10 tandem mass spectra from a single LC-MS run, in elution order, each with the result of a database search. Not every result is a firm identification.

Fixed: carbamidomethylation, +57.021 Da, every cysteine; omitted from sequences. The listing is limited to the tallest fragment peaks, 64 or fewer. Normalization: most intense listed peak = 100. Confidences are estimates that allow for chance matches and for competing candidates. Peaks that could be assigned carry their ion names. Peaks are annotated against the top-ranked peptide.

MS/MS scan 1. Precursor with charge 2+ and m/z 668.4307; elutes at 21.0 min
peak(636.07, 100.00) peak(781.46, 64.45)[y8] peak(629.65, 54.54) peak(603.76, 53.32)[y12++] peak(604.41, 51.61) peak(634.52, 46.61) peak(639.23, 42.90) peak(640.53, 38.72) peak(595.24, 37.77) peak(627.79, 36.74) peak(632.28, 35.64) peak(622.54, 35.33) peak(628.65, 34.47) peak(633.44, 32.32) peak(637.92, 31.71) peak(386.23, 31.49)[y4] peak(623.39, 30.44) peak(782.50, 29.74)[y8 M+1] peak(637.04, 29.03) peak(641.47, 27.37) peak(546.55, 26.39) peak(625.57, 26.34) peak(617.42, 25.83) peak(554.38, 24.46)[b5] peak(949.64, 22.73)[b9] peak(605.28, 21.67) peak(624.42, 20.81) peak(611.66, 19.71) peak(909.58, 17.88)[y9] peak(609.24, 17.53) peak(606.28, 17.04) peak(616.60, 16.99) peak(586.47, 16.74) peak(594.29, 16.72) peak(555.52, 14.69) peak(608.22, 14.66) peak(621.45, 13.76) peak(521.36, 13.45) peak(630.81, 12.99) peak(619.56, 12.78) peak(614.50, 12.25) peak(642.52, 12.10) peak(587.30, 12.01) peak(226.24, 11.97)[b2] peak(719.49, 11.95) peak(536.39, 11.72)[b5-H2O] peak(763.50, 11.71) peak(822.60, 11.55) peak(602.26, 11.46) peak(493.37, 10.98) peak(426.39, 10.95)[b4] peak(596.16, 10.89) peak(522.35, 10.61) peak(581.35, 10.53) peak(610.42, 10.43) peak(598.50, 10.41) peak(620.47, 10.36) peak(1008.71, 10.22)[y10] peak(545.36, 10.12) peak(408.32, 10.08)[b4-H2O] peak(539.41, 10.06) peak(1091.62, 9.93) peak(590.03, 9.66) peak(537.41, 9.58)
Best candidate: KPTVKPAVKPAAK via the M+1 peak
ID confidence: 0.99

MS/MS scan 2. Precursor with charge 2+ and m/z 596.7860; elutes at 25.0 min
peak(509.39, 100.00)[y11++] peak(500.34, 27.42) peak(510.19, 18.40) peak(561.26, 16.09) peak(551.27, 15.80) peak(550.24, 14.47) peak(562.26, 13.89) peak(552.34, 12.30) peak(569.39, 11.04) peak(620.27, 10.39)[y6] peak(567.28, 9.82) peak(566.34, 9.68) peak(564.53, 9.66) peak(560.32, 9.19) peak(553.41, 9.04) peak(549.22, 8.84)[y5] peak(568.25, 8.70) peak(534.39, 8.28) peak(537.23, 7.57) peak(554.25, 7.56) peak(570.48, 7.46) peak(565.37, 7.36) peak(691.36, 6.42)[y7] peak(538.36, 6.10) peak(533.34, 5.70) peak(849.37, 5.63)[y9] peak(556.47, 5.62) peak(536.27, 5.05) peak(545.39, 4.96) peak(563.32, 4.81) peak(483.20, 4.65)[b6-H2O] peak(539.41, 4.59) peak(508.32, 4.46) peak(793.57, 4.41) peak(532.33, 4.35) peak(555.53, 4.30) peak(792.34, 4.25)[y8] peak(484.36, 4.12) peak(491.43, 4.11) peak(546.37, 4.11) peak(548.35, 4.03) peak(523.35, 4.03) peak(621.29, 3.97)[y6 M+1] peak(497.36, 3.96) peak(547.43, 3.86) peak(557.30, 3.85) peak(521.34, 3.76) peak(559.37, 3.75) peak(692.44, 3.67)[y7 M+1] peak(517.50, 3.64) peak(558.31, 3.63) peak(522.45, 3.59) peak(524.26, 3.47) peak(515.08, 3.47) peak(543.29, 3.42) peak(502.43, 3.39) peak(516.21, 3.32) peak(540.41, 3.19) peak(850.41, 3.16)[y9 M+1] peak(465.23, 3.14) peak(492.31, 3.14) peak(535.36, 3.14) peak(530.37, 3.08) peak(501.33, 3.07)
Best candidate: SSPAGTAASEASR via the M+1 peak
ID confidence: 0.99

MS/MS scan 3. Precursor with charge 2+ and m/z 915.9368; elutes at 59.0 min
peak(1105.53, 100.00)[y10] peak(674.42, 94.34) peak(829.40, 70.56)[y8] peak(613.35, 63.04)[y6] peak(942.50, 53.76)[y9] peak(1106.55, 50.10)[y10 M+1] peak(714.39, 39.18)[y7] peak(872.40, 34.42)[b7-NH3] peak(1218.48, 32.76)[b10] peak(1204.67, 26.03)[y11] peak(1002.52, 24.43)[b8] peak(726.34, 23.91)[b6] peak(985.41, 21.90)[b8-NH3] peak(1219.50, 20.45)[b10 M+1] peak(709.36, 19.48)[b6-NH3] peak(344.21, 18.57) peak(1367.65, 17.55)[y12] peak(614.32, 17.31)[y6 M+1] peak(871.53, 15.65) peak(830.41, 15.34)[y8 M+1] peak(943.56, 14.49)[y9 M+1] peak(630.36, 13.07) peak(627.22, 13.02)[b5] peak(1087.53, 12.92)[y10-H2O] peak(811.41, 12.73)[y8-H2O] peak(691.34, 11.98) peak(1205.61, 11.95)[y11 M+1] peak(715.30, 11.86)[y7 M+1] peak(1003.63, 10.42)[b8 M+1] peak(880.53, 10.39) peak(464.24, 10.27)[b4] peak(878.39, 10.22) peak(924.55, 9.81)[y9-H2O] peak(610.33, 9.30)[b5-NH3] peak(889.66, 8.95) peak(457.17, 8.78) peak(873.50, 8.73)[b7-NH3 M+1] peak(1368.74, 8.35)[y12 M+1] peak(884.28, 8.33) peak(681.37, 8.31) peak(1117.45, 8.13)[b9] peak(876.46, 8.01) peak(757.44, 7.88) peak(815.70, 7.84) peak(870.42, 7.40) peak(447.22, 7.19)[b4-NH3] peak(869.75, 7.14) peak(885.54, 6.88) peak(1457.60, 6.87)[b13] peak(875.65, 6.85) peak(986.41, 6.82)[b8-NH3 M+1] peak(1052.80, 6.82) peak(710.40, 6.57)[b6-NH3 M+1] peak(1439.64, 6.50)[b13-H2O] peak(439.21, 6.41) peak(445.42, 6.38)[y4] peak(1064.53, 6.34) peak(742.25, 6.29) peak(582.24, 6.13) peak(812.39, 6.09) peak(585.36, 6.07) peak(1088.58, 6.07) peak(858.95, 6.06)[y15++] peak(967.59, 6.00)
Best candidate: NN[+0.9840]YAYVYLDTPAAAQR
ID confidence: 0.90
Other candidates: N[+0.9840]NYAYVYLDTPAAAQR 0.05

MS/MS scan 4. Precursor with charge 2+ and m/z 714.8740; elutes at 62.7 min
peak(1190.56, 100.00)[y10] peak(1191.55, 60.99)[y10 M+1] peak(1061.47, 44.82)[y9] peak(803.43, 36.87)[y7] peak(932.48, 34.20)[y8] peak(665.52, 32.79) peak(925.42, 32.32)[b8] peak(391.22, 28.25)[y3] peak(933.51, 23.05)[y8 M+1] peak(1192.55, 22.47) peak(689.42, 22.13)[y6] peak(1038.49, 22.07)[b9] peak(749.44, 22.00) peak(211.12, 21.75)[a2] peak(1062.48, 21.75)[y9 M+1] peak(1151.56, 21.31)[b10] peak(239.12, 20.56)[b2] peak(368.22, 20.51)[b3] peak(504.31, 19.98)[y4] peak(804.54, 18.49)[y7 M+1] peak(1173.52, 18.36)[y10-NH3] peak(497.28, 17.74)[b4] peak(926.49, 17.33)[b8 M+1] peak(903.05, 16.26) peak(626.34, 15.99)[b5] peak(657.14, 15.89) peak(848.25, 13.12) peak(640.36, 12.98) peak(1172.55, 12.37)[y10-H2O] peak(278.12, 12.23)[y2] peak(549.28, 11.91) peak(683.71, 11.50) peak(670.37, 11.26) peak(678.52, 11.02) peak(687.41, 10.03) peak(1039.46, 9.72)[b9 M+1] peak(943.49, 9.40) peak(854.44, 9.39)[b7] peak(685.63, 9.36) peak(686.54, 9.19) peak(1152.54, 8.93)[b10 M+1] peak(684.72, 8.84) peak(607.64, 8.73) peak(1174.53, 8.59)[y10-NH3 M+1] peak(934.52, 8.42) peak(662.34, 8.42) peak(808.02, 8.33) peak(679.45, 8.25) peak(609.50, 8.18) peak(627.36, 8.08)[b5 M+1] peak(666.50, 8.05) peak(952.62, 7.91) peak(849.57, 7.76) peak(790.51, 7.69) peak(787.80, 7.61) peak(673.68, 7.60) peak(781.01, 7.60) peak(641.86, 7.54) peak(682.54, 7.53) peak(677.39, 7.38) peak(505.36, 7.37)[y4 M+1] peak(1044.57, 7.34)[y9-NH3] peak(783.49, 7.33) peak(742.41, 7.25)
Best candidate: [+26.0157]-VLEEENNALLMK
ID confidence: 0.80
Other candidates: another sequence or form 0.20

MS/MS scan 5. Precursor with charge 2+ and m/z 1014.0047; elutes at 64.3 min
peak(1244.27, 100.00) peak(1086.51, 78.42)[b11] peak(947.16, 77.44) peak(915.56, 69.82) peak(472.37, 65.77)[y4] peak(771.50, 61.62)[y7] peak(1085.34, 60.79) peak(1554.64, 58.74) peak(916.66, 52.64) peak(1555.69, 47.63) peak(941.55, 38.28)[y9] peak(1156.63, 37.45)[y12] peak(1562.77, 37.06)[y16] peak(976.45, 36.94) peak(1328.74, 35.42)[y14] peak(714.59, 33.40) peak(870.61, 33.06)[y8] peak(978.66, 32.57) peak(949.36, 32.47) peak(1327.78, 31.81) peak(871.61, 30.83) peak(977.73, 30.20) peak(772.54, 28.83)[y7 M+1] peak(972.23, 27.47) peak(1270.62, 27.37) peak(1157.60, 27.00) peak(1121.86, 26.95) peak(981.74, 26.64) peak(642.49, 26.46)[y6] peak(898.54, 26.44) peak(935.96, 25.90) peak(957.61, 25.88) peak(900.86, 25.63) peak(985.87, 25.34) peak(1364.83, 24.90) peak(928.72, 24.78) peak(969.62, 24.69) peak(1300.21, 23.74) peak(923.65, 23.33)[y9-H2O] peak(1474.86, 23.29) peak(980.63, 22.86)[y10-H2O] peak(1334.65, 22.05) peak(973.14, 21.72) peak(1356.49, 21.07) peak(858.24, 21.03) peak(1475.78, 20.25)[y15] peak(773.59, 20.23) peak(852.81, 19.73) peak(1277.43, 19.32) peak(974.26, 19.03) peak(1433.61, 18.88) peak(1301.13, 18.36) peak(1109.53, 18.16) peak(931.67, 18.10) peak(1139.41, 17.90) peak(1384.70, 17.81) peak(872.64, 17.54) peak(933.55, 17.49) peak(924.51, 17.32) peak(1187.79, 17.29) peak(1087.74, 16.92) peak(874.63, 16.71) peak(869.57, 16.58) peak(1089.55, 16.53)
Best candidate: GFM[+15.9949]ISFGN[+0.9840]ASGAVEAVSPLR
ID confidence: 0.85
Other candidates: another sequence or form 0.15

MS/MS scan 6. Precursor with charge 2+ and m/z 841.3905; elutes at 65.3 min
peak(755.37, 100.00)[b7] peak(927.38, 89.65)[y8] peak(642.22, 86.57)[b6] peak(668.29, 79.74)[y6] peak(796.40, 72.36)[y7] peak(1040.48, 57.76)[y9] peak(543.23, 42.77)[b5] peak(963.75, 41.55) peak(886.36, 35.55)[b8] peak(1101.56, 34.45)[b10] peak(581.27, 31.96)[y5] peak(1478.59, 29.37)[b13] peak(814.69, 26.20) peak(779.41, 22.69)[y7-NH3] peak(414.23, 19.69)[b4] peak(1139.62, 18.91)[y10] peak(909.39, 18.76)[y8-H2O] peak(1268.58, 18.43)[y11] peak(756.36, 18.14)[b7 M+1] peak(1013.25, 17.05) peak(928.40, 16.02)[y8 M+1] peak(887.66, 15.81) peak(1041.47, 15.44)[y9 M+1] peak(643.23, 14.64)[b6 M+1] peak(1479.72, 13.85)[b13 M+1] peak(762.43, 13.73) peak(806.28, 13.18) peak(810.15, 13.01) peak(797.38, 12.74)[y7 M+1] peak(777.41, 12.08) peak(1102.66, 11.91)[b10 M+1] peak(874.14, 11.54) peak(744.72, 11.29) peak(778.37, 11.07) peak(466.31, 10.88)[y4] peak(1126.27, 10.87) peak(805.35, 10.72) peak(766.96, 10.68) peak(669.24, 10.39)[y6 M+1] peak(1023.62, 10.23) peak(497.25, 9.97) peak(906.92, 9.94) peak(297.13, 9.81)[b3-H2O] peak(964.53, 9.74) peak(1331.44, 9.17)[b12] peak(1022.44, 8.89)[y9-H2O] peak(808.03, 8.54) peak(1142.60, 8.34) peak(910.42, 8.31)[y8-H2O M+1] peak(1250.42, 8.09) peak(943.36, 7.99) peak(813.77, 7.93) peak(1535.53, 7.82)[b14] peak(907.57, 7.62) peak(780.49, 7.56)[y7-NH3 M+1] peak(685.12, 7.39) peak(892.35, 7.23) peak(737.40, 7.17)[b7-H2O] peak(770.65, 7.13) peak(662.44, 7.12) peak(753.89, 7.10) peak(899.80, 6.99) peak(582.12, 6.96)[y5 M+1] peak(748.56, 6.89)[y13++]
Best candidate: [+27.9949]-SAQVEVIMQSDDFGK
ID confidence: 0.80
Other candidates: S[+27.9949]AQVEVIMQSDDFGK 0.05; another sequence or form 0.15

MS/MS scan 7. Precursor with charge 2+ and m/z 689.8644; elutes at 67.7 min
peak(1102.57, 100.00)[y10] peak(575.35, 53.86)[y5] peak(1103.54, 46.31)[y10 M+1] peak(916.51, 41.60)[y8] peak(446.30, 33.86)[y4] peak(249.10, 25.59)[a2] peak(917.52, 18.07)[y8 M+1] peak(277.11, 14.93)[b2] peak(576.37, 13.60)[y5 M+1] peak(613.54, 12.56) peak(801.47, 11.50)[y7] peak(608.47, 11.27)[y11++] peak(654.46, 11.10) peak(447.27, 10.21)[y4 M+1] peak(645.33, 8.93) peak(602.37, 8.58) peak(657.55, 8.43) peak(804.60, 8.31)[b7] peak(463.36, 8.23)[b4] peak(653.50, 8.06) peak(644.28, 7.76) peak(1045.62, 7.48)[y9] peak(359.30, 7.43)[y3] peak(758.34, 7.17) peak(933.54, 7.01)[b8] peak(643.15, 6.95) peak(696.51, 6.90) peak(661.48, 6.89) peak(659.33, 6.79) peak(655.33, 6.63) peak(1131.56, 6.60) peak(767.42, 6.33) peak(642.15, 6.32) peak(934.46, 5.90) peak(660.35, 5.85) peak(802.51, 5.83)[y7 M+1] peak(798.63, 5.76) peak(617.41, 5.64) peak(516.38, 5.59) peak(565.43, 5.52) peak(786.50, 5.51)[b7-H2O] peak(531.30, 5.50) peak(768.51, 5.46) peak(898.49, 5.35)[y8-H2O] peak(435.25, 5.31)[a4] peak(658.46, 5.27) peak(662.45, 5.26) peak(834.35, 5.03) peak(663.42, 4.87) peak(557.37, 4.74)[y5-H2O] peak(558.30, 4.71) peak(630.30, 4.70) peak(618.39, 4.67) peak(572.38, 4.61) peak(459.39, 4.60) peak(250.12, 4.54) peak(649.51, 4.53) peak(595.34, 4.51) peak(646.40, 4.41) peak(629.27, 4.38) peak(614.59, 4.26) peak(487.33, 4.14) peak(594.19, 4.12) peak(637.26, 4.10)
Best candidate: YLGES[+27.9949]LLESLAR
ID confidence: 0.75
Other candidates: another sequence or form 0.25

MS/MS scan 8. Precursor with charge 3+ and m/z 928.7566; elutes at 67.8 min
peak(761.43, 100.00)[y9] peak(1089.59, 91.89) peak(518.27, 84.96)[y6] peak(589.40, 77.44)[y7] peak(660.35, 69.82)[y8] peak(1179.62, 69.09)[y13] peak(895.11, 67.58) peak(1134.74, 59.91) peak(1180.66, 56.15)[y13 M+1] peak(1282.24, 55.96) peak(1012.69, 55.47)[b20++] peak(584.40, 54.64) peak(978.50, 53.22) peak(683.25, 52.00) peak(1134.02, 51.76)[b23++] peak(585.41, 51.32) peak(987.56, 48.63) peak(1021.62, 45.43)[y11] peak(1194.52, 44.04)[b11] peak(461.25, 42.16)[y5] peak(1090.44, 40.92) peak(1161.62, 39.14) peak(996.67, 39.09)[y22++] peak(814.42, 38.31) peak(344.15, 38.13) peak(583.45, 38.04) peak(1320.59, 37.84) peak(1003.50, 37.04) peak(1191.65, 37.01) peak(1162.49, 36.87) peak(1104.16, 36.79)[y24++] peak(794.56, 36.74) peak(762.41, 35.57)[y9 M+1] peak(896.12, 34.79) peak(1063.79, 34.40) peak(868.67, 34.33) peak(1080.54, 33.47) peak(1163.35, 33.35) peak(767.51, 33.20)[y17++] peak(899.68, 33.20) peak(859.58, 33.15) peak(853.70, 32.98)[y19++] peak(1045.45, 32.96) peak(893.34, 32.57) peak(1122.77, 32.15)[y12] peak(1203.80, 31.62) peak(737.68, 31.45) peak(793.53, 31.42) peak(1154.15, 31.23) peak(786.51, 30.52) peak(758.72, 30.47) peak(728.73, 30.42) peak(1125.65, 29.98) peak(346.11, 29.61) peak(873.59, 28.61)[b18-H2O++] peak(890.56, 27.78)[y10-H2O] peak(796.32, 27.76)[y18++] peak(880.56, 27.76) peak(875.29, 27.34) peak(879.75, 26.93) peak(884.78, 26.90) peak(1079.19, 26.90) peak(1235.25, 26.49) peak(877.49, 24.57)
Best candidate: [+42.0106]-SCAGCSQGQTDGPSGLGTLFTAAGGSLGK
ID confidence: 0.85
Other candidates: another sequence or form 0.15

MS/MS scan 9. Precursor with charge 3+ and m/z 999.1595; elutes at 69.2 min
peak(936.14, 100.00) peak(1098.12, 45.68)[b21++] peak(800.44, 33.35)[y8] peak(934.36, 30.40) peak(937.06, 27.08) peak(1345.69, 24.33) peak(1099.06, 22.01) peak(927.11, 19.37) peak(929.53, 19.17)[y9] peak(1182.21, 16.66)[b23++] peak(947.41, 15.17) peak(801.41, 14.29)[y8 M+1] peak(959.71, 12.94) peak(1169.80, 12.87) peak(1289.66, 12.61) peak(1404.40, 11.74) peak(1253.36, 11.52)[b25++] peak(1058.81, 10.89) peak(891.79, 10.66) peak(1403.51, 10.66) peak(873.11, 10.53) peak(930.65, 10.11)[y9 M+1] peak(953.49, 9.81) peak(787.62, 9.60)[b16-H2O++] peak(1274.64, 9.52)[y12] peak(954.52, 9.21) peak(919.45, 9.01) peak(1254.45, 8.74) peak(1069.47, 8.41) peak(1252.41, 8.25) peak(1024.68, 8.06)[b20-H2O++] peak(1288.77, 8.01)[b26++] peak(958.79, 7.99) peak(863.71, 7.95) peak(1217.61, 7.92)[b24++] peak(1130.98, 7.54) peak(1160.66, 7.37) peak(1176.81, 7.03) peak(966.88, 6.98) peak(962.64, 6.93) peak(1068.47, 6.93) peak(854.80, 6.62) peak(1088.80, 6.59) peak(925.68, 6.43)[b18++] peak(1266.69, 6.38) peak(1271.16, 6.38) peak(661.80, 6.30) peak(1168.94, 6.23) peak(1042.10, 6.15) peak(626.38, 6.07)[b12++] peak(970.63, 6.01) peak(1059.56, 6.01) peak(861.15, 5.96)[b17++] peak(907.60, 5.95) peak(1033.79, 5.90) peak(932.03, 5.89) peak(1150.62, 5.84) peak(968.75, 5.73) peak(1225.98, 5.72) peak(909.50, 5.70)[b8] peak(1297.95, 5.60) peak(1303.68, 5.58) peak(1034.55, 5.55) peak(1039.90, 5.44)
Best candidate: AQCLHGIESALAALGVEESEEPAAAAIMR via the M+1 peak
ID confidence: 0.99

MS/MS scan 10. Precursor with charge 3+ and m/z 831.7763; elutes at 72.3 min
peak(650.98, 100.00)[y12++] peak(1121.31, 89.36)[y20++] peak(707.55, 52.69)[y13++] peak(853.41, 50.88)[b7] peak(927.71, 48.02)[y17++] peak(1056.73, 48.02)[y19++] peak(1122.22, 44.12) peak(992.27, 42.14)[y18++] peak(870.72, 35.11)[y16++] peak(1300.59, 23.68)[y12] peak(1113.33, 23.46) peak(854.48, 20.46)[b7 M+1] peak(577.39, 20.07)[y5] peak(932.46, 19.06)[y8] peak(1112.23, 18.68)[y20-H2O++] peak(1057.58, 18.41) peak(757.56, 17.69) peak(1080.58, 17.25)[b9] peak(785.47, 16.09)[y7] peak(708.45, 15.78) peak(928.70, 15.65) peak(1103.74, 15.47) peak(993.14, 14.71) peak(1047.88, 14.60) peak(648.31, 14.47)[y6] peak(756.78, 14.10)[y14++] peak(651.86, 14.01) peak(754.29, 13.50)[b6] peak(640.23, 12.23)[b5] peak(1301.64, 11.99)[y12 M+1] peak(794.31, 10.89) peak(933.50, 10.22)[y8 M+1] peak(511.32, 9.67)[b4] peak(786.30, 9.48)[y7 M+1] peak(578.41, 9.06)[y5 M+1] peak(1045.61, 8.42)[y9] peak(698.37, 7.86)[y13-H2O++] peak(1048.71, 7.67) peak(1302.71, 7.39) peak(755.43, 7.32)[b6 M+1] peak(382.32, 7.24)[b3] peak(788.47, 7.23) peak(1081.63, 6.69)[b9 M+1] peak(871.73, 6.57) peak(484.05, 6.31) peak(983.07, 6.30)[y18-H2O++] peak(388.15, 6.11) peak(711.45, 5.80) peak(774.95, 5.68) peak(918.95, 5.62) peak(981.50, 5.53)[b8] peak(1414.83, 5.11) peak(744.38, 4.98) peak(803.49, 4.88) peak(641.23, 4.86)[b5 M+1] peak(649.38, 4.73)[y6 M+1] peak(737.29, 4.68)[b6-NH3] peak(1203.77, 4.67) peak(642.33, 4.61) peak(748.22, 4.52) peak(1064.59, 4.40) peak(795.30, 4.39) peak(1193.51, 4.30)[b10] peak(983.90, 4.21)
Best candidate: [+26.0157]-LLEEENVQVLPGTIFHAPGFTR
ID confidence: 0.85
Other candidates: another sequence or form 0.15

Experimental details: The analysed material came from Trypanosoma cruzi Dm28c. Conditions of this sample: strain: Dm28c; genotype: wild type. Proteolysis was carried out with trypsin. Analysis was carried out on LTQ Orbitrap XL ETD. Fragments were measured at unit resolution, so match them within 0.5 m/z.